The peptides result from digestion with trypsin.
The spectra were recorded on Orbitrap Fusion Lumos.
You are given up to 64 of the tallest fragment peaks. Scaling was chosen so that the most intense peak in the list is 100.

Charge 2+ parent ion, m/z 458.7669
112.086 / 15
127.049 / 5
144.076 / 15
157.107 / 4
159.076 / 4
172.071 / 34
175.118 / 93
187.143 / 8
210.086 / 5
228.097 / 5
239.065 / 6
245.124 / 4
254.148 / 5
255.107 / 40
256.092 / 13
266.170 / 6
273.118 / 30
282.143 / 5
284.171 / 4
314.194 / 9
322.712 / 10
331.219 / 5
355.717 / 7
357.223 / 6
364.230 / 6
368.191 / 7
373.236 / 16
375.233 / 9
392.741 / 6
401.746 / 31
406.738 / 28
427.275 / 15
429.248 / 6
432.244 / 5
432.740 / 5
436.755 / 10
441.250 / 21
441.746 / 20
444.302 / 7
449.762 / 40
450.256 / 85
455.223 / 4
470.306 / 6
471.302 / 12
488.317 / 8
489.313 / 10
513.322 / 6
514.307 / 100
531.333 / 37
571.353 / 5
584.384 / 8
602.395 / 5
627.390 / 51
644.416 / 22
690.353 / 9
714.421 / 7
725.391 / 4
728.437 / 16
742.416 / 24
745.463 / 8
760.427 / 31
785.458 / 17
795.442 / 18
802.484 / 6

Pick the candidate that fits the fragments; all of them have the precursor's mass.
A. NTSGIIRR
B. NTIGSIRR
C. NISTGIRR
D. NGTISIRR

D (NGTISIRR). Matched b and y ions by option: 6 for A, 8 for B, 6 for C and 14 for D.

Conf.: very strong
Assignments:
  112.09 immonium R-NH3
  144.08 a2+
  157.11 y1-H2O+
  159.08 int GT
  172.07 b2+
  175.12 y1+
  245.12 a3+
  255.11 b3-H2O+
  256.09 b3-NH3+
  266.17 y4++
  273.12 b3+
  314.19 y2-NH3+
  322.71 y5++
  331.22 y2+
  357.22 int SIR
  364.23 y6-H2O++
  368.19 b4-H2O+
  373.24 y6++
  392.74 y7-H2O++
  401.75 y7++
  427.28 y3-NH3+
  444.30 y3+
  449.76 prec-H2O++
  450.26 prec-NH3++
  455.22 b5-H2O+
  470.31 int ISIR
  513.32 y4-H2O+
  514.31 y4-NH3+
  531.33 y4+
  627.39 y5-NH3+
  644.42 y5+
  714.42 a7+
  725.39 b7-NH3+
  728.44 y6-NH3+
  742.42 b7+
  745.46 y6+
  785.46 y7-NH3+
  802.48 y7+